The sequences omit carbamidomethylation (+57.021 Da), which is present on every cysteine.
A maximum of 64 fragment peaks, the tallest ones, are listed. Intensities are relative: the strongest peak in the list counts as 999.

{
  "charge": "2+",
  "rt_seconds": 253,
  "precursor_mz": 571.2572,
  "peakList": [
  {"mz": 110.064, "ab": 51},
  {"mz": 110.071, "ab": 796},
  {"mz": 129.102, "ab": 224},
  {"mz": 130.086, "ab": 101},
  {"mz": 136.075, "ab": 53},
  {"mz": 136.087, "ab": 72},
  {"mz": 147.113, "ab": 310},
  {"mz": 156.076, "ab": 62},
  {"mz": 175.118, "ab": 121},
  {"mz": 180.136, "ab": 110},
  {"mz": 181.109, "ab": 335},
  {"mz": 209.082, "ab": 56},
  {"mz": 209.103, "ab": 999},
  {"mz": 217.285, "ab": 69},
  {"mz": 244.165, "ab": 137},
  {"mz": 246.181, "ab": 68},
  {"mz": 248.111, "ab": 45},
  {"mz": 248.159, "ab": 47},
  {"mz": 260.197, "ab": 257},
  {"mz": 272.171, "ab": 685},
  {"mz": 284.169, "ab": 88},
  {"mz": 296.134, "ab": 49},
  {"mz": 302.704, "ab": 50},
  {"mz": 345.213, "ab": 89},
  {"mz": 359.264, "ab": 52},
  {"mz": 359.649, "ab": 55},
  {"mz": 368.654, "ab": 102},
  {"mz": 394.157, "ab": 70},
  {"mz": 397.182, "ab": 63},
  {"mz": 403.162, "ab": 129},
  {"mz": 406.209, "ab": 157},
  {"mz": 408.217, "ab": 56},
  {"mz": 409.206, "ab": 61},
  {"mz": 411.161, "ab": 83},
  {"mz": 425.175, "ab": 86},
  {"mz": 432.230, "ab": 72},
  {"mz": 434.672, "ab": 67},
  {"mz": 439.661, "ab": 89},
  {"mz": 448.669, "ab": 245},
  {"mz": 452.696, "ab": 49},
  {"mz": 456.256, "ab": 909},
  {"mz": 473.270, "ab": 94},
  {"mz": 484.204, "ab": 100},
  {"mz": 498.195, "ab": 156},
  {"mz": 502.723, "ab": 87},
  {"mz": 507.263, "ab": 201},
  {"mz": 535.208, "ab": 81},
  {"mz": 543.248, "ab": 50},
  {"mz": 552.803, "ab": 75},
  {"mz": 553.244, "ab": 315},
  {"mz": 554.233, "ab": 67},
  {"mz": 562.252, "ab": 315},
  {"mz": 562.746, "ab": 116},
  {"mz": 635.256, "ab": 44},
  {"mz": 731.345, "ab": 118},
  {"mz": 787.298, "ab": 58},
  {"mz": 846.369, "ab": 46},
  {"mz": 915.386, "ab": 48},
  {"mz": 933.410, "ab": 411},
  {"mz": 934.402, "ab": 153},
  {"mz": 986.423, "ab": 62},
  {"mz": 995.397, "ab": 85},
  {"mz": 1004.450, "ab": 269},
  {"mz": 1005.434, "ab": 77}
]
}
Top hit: HASDSHTCVK, 99%
Modified residues: only the fixed ones; Chemical formula: C45H72N16O17S; Share of listed intensity explained: 54%; Protein match: Acyl-coenzyme A synthetase ACSM3, mitochondrial (ACSM3, Q53FZ2); Protein positions: 214-223; Order not fixed by the main ion series: none
What each peak is:
| m/z | ion |
|---|---|
| 147.11 | y1 |
| 246.18 | y2 |
| 406.21 | y3 |
| 507.26 | y4 |
| 731.35 | y6 |
| 846.37 | y7 |
| 933.41 | y8 |
| 1004.45 | y9 |
| 502.72 | y9++ |
| 209.10 | b2 |
| 296.13 | b3 |
| 411.16 | b4 |
| 498.20 | b5 |
| 635.26 | b6 |
| 368.65 | b7++ |
| 448.67 | b8++ |
| 995.40 | b9 |
| 129.10 | y1-H2O |
| 130.09 | y1-NH3 |
| 915.39 | y8-H2O |
| 986.42 | y9-H2O |
| 359.65 | b7-H2O++ |
| 439.66 | b8-H2O++ |
| 181.11 | a2 |
| 562.25 | prec-H2O++ |
| 562.75 | prec-NH3++ |
| 110.07 | immonium H |

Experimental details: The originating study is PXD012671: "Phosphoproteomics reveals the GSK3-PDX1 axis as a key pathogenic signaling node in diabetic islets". Organisms in this study: Homo sapiens and Mus musculus. Sample details: material: pancreatic islets. Enzymatic digestion was performed using trypsin. The peptide ions were fragmented by HCD; the mass spectrometer was Q Exactive.